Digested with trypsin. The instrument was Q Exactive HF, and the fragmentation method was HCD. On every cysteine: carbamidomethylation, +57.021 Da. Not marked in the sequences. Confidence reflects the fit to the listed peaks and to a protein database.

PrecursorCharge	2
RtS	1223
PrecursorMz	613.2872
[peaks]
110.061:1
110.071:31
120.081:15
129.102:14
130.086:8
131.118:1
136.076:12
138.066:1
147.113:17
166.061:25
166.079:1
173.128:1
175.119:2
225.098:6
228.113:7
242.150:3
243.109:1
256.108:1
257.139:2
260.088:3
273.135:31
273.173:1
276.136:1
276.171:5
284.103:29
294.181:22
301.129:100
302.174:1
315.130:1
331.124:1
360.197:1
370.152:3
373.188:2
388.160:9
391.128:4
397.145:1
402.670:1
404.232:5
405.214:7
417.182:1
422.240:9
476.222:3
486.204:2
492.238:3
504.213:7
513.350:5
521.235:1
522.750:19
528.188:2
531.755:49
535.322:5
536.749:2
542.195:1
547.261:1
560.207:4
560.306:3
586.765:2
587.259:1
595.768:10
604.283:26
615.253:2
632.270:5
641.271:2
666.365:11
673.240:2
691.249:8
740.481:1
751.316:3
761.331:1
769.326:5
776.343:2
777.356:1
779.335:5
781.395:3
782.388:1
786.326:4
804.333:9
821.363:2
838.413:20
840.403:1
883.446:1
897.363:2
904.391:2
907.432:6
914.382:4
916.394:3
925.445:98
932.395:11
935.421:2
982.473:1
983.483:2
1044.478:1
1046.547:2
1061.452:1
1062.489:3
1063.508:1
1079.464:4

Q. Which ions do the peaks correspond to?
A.
- 301.129: b2
- 925.445: y8
- 531.755: y9++
- 110.071: Imm-H
- 273.135: a2
- 604.283: precursor-H2O++
- 294.181: y2
- 838.413: y7
- 522.750: y9-H2O++
- 147.113: y1
- 120.081: Imm-F
- 129.102: y1-H2O
- 136.076: Imm-Y
- 666.365: y5
- 932.395: b8
- 804.333: b7
- 388.160: b3
- 422.240: y3
- 130.086: y1-NH3
- 691.249: b6
- 405.214: y3-NH3
- 907.432: y8-H2O
- 225.098: int(HS)
- 535.322: y4
- 404.232: y3-H2O
- 276.171: y2-H2O
- 786.326: b7-H2O
- 914.382: b8-H2O
- 560.207: b5
- 1079.464: b9
- 391.128: int(SGDM)
- 370.152: b3-H2O
- 781.395: y6
- 260.088: int(SGD)
- 242.150: int(LQ)
- 673.240: b6-H2O
- 776.343: a7
- 373.188: int(MLQ)
- 417.182: int(GDML)
- 397.145: int(HSGD)
- 1061.452: b9-H2O
- 276.136: int(QF)
- 402.670: b7++
- 542.195: b5-H2O

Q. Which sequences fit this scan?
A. YHSGDMLQFK
Probability correct: 99%

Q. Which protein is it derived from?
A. alpha-glucosidase (si, A0A8D3C296), residues 1015 to 1024 (not unique: other genes encoding it, 1).

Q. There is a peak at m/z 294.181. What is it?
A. The ion y2 accounts for m/z 294.181: the last 2 residues (FK), charge 1+.

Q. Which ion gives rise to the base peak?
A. m/z 301.129 is labelled b2, which refers to the first 2 residues (YH), charge 1+.